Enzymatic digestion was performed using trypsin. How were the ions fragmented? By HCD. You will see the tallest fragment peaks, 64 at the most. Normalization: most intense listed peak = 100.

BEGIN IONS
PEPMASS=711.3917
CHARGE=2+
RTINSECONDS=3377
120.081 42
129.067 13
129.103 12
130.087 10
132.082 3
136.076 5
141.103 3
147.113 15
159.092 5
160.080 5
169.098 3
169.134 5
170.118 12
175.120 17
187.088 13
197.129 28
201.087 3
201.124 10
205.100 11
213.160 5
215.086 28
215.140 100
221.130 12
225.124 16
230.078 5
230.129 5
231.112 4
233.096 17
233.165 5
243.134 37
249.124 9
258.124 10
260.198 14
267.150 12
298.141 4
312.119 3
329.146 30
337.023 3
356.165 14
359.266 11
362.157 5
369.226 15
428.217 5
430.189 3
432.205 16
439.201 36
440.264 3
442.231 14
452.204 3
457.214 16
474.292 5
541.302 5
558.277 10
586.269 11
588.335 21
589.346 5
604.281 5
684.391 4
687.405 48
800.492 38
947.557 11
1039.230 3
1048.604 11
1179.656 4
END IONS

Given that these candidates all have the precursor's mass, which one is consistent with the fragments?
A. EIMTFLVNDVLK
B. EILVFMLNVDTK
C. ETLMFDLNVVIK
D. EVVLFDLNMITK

A
b and y ion matches: 11 for A, 3 for B, 5 for C and 2 for D.

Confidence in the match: confident
Peak labels: 215.14: a2 | 687.41: y6 | 120.08: imm. F | 800.49: y7 | 243.13: b2 | 329.15: internal-VND | 215.09: internal-MT-H2O | 588.34: y5 | 233.10: internal-MT | 225.12: b2-H2O | 457.21: b4-H2O | 147.11: y1 | 442.23: internal-LVND | 356.17: b3-H2O | 260.20: y2 | 129.10: y1-H2O | 221.13: internal-TF-CO | 947.56: y8 | 205.10: internal-MT-CO | 1048.60: y9 | 359.27: y3 | 130.09: y1-NH3 | 249.12: internal-TF | 474.29: y4 | 230.08: internal-ND | 213.16: internal-LV | 428.22: internal-VNDV | 604.28: b5-H2O | 1179.66: y10 | 231.11: internal-TF-H2O